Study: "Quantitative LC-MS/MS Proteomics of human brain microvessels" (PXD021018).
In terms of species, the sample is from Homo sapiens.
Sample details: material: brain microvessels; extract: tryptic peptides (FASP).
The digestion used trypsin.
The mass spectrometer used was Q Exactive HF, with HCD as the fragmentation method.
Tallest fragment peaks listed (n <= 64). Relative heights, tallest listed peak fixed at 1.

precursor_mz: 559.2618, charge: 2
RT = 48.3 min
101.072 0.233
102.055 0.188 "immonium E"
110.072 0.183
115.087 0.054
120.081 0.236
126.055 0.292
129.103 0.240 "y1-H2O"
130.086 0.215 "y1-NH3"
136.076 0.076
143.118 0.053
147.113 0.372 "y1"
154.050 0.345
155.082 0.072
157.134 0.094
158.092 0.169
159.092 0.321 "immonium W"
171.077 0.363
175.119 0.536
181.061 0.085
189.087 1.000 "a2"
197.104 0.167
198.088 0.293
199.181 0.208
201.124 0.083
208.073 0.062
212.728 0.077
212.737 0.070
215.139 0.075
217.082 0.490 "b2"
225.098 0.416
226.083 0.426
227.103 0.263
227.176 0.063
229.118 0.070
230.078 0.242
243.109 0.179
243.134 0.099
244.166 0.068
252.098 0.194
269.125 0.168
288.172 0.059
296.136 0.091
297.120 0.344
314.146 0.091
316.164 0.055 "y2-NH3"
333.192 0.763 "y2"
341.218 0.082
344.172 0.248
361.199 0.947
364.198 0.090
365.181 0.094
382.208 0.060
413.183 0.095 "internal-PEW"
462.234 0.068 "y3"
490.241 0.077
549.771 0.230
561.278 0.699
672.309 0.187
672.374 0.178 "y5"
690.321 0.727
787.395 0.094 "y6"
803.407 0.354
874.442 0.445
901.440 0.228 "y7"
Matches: {"SENDLPEWK": "99%"}
Chemical formula: C49H72N12O18
Theoretical neutral mass: 1116.5088 Da
Precursor error: +0.3 ppm
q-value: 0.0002
Source protein: Ran-specific GTPase-activating protein (RANBP1, P43487)
Species: Homo sapiens
Neutral mass: 1116.509 Da
Residues the ladder does not order: S1-E2, L5-P6